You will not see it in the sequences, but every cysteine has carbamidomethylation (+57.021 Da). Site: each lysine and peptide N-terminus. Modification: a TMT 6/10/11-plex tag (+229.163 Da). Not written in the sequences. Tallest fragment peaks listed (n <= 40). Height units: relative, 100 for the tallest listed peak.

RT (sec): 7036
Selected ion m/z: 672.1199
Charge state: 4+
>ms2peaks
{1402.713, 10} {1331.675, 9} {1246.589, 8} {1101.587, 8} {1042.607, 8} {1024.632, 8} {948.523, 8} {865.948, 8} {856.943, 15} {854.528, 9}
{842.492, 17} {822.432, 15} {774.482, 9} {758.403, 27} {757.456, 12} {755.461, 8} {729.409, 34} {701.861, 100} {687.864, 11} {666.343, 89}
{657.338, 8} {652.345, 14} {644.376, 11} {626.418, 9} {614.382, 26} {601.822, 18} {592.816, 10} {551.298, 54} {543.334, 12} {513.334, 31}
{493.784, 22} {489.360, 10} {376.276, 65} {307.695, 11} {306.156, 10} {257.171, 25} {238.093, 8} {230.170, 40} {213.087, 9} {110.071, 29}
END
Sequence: FRGALPDDTEALQSLIDTHK
Probability correct: 99%
PTMs: only the fixed ones
Mass error: -1.3 ppm
Bonds covered: 14 of 19
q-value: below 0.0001
Protein: Microtubule-actin cross-linking factor 1, isoforms 6/7 (Macf1, Q69ZZ9)
Position in protein: 2711-2730
Protein's organism: Mus musculus
Matched peaks:
  701.86 b11^2
  666.34 b10^2
  376.28 y1
  551.30 b8^2
  230.17 whole tag
  729.41 y4
  513.33 y2
  110.07 imm. H
  758.40 b12^2
  614.38 y3
  257.17 y2^2
  493.78 b7^2
  601.82 b9^2
  842.49 y5
  822.43 b13^2
  856.94 b14-18^2
  757.46 b5-17
  644.38 b4-17
  307.70 y3^2
  1402.71 b11
  592.82 b9-18^2
  213.09 internal PD
  1331.68 b10
  774.48 b5
  1101.59 b8
  1042.61 y7
  865.95 b14^2
  657.34 b10-18^2

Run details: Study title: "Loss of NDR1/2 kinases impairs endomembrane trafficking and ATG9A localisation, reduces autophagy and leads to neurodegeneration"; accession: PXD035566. Organism(s): Mus musculus. The digesting enzyme was trypsin. The instrument in this experiment was Orbitrap Eclipse; ions were fragmented by HCD.